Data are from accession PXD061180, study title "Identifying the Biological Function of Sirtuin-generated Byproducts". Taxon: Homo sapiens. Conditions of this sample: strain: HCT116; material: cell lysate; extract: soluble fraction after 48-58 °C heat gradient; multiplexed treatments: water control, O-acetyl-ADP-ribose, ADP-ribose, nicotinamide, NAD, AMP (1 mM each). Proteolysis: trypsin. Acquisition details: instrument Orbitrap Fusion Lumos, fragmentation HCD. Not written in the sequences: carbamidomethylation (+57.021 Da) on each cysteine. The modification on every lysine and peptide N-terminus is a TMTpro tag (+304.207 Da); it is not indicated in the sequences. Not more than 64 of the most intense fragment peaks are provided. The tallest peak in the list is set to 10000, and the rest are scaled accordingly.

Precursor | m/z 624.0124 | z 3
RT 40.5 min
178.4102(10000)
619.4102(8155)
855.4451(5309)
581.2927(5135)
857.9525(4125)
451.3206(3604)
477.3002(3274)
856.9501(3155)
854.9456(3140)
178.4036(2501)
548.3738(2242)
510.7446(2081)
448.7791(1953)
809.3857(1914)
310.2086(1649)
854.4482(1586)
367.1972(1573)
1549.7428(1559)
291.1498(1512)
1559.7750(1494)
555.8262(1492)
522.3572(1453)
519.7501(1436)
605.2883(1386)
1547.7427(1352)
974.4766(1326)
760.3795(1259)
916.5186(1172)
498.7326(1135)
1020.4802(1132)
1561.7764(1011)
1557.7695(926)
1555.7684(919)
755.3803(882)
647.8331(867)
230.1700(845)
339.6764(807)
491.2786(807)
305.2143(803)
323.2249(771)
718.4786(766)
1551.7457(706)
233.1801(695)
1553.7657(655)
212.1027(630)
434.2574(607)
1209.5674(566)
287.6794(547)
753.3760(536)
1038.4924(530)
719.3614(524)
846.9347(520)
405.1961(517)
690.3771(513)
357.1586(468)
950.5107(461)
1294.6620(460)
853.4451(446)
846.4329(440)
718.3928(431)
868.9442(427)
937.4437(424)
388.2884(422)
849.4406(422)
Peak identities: -
Call: no confident match